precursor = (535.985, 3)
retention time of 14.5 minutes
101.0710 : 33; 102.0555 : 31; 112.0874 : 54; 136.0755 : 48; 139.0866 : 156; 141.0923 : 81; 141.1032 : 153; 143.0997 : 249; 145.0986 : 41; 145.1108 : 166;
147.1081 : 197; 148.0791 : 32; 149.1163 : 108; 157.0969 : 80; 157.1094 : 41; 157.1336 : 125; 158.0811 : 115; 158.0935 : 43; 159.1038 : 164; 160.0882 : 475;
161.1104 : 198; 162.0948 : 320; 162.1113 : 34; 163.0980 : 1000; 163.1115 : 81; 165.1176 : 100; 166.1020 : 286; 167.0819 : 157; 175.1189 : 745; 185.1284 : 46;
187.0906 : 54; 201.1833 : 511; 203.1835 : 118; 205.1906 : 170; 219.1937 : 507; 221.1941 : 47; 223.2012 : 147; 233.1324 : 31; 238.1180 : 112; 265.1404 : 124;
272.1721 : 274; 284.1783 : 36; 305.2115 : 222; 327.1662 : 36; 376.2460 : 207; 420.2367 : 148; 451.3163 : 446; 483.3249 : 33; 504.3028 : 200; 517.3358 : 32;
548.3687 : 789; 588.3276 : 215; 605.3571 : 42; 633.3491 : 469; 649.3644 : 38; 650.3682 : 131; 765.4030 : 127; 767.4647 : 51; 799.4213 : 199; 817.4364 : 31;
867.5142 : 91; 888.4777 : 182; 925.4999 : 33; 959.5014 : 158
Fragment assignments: 451.3163 -> y1; 548.3687 -> y2; 376.2460 -> b1; 504.3028 -> b2; 633.3491 -> b3; 817.4364 -> b5; 888.4777 -> b6; 959.5014 -> b7; 799.4213 -> b5-H2O; 605.3571 -> a3; 327.1662 -> internal PSAA; 101.0710 -> immonium Q; 102.0555 -> immonium E; 305.2115 -> cleaved tag
Putative peptide: (+304.21)-AQEPSAAVPK(+304.21) (firm)
Mods: an iTRAQ 8-plex tag on the N-terminus and an iTRAQ 8-plex tag on K10
Molecular formula: C57[13C]14H120N18[15N]2O21
Matched intensity: 27%
Bonds covered: 8 of 9
Organism: Acanthochromis polyacanthus
Residues the ladder does not order: P4-S5

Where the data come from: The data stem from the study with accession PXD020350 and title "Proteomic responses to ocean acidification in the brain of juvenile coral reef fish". The biological source of the sample is Acanthochromis polyacanthus. Experimental condition: material: whole brain; time: juvenile, 5 weeks old; extract: protein, tryptic peptides, SCX fractionated; mixed channels: control and elevated CO2 (short-term, long-term, inter-generational) for sensitive and tolerant parental phenotypes. Digestion enzyme: trypsin. Acquired on Q Exactive HF.